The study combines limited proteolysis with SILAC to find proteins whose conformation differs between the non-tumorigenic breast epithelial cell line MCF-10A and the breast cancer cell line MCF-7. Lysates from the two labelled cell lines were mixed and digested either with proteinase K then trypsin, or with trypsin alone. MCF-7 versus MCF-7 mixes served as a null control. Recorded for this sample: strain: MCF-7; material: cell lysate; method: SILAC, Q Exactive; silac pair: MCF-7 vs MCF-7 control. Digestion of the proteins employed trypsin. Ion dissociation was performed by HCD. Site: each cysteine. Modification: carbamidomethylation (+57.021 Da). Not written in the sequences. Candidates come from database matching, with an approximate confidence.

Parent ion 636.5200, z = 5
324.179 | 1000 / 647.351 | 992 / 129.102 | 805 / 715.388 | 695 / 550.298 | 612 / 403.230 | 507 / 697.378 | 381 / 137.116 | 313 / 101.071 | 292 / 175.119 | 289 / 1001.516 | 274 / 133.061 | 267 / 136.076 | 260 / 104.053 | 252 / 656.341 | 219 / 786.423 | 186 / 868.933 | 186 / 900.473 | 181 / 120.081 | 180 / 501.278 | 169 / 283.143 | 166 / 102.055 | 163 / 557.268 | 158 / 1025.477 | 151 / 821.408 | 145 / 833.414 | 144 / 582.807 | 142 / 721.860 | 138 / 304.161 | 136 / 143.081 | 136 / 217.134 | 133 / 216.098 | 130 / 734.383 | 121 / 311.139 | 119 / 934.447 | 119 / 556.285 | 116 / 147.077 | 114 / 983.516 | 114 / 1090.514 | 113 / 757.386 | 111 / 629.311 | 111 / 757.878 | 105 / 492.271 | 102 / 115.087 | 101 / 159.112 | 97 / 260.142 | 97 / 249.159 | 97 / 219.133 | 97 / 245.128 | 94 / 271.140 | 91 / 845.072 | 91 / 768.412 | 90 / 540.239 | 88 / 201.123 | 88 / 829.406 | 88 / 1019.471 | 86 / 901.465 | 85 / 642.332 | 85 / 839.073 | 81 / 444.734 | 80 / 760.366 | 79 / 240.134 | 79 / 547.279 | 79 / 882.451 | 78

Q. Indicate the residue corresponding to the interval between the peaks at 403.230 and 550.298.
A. The match is phenylalanine (F): gap 147.068, residue mass 147.068.

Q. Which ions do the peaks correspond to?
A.
175.119 y1
304.161 y2
403.230 y3
550.298 y4
647.351 y5
324.179 y5^2
734.383 y6
821.408 y7
833.414 y15^2
868.933 y16^2
934.447 y17^2
260.142 b2
760.366 b6
444.734 b7^2
501.278 b8^2
582.807 b9^2
656.341 b10^2
721.860 b11^2
757.386 b12^2
829.406 b14^2
492.271 b8-H2O^2
216.098 int. AGS
217.134 int. PF-CO
245.128 int. PF
283.143 int. YF-CO
311.139 int. YF
101.071 imm. Q
102.055 imm. E
104.053 imm. M
120.081 imm. F
136.076 imm. Y

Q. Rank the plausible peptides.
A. MKEKQDKIYFMAGSSRKEAESSPFVER
How sure: 0.98

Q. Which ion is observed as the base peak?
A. That's y5^2 at m/z 324.179, in other words the last 5 residues (PFVER), charge 2+.

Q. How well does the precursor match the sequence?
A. The error is +1.5 ppm, given a calculated m/z of 636.5190.

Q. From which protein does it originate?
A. Endoplasmin (HSP90B1, P14625), residues 531 to 557.